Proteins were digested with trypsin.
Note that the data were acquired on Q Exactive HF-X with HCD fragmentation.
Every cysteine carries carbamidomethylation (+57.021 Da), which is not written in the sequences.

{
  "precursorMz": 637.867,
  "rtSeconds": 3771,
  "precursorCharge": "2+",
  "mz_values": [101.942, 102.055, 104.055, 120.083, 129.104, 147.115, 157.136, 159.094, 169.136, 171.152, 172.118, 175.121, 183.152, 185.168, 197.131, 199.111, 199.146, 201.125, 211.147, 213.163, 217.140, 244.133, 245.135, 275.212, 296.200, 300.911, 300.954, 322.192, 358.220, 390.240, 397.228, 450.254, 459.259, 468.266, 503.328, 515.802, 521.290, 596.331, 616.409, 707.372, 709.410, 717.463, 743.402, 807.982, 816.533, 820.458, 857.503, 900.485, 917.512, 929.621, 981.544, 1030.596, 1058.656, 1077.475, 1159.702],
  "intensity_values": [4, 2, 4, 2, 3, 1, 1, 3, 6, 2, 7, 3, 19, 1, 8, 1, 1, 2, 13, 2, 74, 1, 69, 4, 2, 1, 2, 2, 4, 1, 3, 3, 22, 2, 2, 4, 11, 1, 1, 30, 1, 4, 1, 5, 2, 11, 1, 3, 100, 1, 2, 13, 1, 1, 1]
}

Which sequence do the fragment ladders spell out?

The precursor, m/z 637.867 with charge state 2+, has neutral mass 1273.719 Da.

The y series goes from the C-terminus, and its starting value is water plus a proton (19.018):
y1 175.121: +156.103 = R
y2 322.192: +147.071 = F
y3 450.254: +128.062 = Q
y4 521.290: +71.036 = A
y5 707.372: +186.082 = W
y6 820.458: +113.086 = L/I
y7 917.512: +97.054 = P
y8 1030.596: +113.084 = L/I
Gap from the last y ion to MH+: 244.13 = possibly F + P, or L/I + M (order not shown)

b ions in order from the N-terminus, measured from a proton (1.007):
b2 245.135: +244.128 = possibly F + P, or L/I + M (order not shown)
b3 358.220: +113.085 = L/I

The steps fix (244.128 Da)LPLWAQFR, where a mass stands for residues that they leave open. Read L as L or I.

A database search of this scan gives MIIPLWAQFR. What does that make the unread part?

244.128: MI, 244.125 by calculation
The peptide's calculated mass is 1273.701 Da.

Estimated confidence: 99%
Marked peaks: immonium M (104.06), immonium F (120.08), immonium W (159.09), y1 (175.12), internal IP-CO (183.15), internal IP (211.15), a2 (217.14), b2 (245.14), y2 (322.19), b3 (358.22), internal PLW (397.23), y3 (450.25), y7++ (459.26), internal PLWA (468.27), y8++ (515.80), y4 (521.29), internal PLWAQ (596.33), y5 (707.37), internal PLWAQF (743.40), y6 (820.46), y7-NH3 (900.49), y7 (917.51), y8 (1030.60)